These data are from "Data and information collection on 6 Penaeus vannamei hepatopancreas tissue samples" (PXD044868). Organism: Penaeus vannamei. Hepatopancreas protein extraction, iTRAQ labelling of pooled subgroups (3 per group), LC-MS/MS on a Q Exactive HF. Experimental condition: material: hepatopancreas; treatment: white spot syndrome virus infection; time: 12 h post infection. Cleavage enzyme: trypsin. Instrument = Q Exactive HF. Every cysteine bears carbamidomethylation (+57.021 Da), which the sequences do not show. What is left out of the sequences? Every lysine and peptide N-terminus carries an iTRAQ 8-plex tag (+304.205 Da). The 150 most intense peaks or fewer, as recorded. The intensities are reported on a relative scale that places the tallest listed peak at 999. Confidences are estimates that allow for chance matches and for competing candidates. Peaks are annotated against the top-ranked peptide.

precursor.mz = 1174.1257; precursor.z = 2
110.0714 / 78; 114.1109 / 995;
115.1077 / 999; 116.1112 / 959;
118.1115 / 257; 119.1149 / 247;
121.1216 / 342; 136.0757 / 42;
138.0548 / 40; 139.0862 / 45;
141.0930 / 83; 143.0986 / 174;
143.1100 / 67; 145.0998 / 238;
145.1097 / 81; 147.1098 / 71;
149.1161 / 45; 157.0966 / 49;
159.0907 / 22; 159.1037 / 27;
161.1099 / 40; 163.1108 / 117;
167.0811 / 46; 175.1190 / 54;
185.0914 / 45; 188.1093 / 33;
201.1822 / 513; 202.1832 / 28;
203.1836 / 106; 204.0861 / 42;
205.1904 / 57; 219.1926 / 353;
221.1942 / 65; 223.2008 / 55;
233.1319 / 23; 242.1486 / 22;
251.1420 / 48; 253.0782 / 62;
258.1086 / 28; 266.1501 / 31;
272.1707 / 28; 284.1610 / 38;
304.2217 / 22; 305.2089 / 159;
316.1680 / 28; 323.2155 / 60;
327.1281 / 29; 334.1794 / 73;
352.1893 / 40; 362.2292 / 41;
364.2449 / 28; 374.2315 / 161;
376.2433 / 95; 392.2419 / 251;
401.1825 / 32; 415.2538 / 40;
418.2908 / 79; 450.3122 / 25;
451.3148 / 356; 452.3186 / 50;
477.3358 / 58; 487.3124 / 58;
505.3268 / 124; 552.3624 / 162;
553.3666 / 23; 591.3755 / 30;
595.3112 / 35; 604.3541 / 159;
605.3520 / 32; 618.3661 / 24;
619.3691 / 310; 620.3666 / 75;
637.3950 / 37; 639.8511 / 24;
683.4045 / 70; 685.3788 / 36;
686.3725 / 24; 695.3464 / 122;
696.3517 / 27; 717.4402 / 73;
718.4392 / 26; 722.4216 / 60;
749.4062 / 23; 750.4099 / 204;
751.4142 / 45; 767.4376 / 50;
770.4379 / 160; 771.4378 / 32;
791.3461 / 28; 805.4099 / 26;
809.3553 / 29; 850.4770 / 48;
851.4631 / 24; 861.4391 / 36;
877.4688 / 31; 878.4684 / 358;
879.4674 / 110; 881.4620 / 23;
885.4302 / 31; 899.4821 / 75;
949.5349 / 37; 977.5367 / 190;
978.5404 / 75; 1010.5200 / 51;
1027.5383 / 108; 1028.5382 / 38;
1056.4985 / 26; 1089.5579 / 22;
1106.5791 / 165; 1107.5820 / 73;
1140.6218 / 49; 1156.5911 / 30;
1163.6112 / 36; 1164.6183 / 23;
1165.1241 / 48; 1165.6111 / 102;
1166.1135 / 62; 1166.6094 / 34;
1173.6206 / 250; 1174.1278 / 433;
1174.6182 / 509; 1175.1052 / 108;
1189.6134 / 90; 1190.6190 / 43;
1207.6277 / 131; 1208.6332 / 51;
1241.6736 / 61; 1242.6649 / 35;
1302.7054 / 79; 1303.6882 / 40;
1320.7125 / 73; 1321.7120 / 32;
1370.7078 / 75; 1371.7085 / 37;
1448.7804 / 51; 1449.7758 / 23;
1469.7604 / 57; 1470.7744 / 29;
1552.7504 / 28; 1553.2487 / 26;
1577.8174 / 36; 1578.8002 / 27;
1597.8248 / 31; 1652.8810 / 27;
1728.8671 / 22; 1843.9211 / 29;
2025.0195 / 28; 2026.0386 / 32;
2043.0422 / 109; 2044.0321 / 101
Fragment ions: 114.11 [reporter] | 115.11 [reporter] | 116.11 [reporter] | 118.11 [reporter] | 119.11 [reporter] | 121.12 [reporter] | 242.15 [int. IQ] | 258.11 [int. QE] | 364.24 [a1] | 392.24 [b1] | 451.31 [y1] | 452.32 [y1+i] | 477.34 [a2] | 487.31 [b2-H2O] | 505.33 [b2] | 552.36 [y2] | 553.37 [y2+i] | 591.38 [a3] | 619.37 [b3] | 620.37 [b3+i] | 683.40 [y3] | 750.41 [b4] | 751.41 [b4+i] | 770.44 [y4] | 771.44 [y4+i] | 850.48 [a5] | 861.44 [b5-NH3] | 878.47 [b5] | 879.47 [b5+i] | 881.46 [y5-H2O] | 899.48 [y5] | 977.54 [b6] | 978.54 [b6+i] | 1010.52 [y6-NH3] | 1027.54 [y6] | 1028.54 [y6+i] | 1089.56 [b7-NH3] | 1106.58 [b7] | 1107.58 [b7+i] | 1140.62 [y7] | 1165.12 [p-H2O^2] | 1165.61 [p-NH3^2] | 1166.11 [p-NH3^2+i] | 1166.61 [p-NH3^2+2i] | 1174.13 [p^2] | 1189.61 [b8-H2O] | 1190.62 [b8-H2O+i] | 1207.63 [b8] | 1208.63 [b8+i] | 1241.67 [y8] | 1302.71 [b9-H2O] | 1303.69 [b9-NH3] | 1320.71 [b9] | 1321.71 [b9+i] | 1370.71 [y9] | 1371.71 [y9+i] | 1448.78 [b10] | 1449.78 [b10+i] | 1577.82 [b11] | 1597.82 [y11] | 1728.87 [y12]
What it could be:
  SLNMQVETIQESMTK - 99%
PTMs: only the fixed ones
Elemental formula: C85[13C]14H171N25[15N]2O33S2
Theoretical neutral mass: 2346.2384 Da
Precursor mass error: -0.7 ppm
Measured neutral mass: 2346.237 Da
Order not fixed by the main ion series: none